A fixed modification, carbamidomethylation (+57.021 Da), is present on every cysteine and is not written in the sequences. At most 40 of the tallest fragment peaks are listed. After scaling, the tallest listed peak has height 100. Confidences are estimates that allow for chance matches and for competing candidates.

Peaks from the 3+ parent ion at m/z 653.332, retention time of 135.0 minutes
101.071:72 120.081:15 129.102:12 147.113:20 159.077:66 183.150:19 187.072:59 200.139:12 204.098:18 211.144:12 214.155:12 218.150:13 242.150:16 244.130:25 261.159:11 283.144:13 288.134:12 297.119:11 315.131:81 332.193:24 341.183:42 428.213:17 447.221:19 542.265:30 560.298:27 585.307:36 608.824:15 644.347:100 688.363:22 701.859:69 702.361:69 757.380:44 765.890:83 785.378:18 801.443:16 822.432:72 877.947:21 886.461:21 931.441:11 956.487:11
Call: DAQLQN(deam)ARCVLQIDNAK (confident)
Mods: deamidation on N6
Molecular formula: C80H136N26O29S
Theoretical neutral mass: 1956.9687 Da
Intensity explained: 78%
Protein match: Keratin, type I cytoskeletal 20 (KRT20, P35900)
Position in protein: 133-149
Species: Homo sapiens
Measured neutral mass: 1956.974 Da
Identified fragments:
Imm-Q	101.071
y_1-H2O	129.102
y_1	147.113
a_2	159.077
b_2	187.072
y_2-H2O	200.139
int QL-CO	214.155
y_2	218.150
int QL	242.150
b_3-H2O	297.119
b_3	315.131
y_3	332.193
b_4	428.213
y_4	447.221
y_5	560.298
y_10^2	608.824
y_11^2	644.347
y_6	688.363
y_12^2	701.859
y_12^2 iso1	702.361
y_13-NH3^2	757.380
y_13^2	765.890
y_7	801.443
y_14^2	822.432
y_15-NH3^2	877.947
y_15^2	886.461

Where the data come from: Species of origin: Homo sapiens. Recorded for this sample: material: colorectal tissue, microdissected cells (FFPE); clinical group: adenoma. Proteolysis was carried out with trypsin. Fragmentation by HCD.